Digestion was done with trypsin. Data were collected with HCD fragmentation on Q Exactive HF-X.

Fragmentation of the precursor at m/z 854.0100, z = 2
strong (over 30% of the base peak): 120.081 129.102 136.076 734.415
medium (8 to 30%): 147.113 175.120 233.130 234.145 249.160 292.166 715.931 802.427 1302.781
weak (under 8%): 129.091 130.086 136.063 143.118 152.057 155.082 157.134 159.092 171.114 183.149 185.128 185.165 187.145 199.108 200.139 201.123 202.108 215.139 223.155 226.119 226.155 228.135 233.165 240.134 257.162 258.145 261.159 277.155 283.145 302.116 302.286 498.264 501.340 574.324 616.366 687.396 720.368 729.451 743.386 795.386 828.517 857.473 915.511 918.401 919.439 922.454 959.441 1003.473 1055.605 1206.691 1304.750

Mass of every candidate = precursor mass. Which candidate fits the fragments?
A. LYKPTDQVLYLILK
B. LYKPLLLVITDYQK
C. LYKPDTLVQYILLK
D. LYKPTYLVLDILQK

D, LYKPTYLVLDILQK.

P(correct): 99%
Interpreted peaks:
* 147.113 = y1
* 501.340 = y4
* 616.366 = y5
* 729.451 = y6
* 828.517 = y7
* 1302.781 = y11
* 715.931 = y12(2+)
* 277.155 = b2
* 1206.691 = b10
* 129.102 = y1-H2O
* 130.086 = y1-NH3
* 257.162 = y2-H2O
* 258.145 = y2-NH3
* 249.160 = a2
* 574.324 = int PTYLV
* 136.076 = immonium Y